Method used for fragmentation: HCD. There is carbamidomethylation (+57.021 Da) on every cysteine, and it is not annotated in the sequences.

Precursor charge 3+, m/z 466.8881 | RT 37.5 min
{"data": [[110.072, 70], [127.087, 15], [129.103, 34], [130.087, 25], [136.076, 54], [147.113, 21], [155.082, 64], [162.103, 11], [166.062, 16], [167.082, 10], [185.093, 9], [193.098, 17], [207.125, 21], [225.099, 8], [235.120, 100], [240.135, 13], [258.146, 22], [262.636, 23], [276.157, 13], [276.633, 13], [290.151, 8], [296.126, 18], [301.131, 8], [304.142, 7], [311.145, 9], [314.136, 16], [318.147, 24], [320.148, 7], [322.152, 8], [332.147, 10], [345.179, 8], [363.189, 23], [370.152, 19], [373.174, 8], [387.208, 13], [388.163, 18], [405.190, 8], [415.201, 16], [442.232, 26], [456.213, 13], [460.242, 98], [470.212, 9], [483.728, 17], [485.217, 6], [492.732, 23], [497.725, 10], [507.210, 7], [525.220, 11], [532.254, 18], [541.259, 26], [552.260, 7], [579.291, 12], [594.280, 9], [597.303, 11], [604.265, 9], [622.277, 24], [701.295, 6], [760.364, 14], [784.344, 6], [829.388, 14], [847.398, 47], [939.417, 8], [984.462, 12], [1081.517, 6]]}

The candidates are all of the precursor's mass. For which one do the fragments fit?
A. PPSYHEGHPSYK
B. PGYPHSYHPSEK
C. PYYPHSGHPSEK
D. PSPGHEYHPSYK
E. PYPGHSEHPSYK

B, PGYPHSYHPSEK.

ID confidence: high, 99%
Explained peaks: H immonium = 110.072, a(2) = 127.087, y(1)-H2O = 129.103, y(1)-NH3 = 130.087, Y immonium = 136.076, y(1) = 147.113, b(2) = 155.082, PS-H2O internal = 167.082, PS internal = 185.093, PH-CO internal = 207.125, HS internal = 225.099, PH internal = 235.120, y(2)-H2O = 258.146, y(2) = 276.157, b(5)^2 = 276.633, a(3) = 290.151, PSE-H2O internal = 296.126, YH internal = 301.131, PHS-H2O internal = 304.142, b(6)-H2O^2 = 311.145, PSE internal = 314.136, b(3) = 318.147, b(6)^2 = 320.148, PHS internal = 322.152, y(3)-H2O = 345.179, y(3) = 363.189, HSY-H2O internal = 370.152, HSY internal = 388.163, b(4) = 415.201, y(4)-H2O = 442.232, y(4) = 460.242, b(8)^2 = 470.212, y(8)-H2O^2 = 483.728, YPHS internal = 485.217, y(8)^2 = 492.732, HSYH internal = 525.220, y(9)-H2O^2 = 532.254, y(9)^2 = 541.259, b(5) = 552.260, y(5)-H2O = 579.291, y(5) = 597.303, PHSYH internal = 622.277, y(6) = 760.364, b(7)-H2O = 784.344, y(7)-H2O = 829.388, y(7) = 847.398, b(8) = 939.417, y(8) = 984.462, y(9) = 1081.517